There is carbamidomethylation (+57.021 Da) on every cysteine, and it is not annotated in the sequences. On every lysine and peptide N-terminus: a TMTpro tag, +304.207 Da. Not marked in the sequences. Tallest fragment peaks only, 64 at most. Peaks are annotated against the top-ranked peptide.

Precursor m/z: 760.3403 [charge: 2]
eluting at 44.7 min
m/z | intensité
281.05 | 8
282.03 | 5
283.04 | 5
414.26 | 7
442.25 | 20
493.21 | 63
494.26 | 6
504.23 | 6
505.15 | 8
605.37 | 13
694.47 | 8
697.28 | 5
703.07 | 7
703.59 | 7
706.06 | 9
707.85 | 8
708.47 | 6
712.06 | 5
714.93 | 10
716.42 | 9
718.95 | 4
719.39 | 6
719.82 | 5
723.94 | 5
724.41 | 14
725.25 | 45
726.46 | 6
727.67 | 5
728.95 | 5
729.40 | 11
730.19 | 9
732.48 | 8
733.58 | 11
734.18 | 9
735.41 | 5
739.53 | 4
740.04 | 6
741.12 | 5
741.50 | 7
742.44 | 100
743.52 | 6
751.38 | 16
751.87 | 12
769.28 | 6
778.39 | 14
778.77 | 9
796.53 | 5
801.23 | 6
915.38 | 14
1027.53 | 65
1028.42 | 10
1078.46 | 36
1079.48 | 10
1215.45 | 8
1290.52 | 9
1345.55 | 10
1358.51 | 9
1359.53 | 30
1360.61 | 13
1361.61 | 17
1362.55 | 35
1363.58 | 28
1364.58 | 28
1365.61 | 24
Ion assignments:
- y4, 493.21
- y7, 915.38
- y8, 1078.46
- b1, 442.25
- b2, 605.37
- b5, 1027.53
- b8, 1345.55
- a1, 414.26
- a3, 724.41
- p-H2O^2, 751.38
- y4 isotope, 494.26
- b5 isotope, 1028.42
- y8 isotope, 1079.48
Peptide call: HYFCDSCAR
Estimated confidence: 0.99
Other possibilities: none
Modifications: only the fixed ones
Monoisotopic mass: 1518.6669 Da
Protein match: Small CPxCG-related zinc finger protein (KY5_5312, A0A291QEV1)
Protein positions: 37-45
Organism: Streptomyces formicae
Observed mass: 1518.666 Da
Order not shown by the fragments: F3-D5, S6-A8

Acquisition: The sample was taken from Streptomyces formicae. The sample: material: whole-cell biomass; medium: SFM agar; time: 5 days growth. Enzyme: trypsin. Instrument used: Orbitrap Eclipse. Fragmentation used: CID. Fragment tolerance: 0.5 m/z.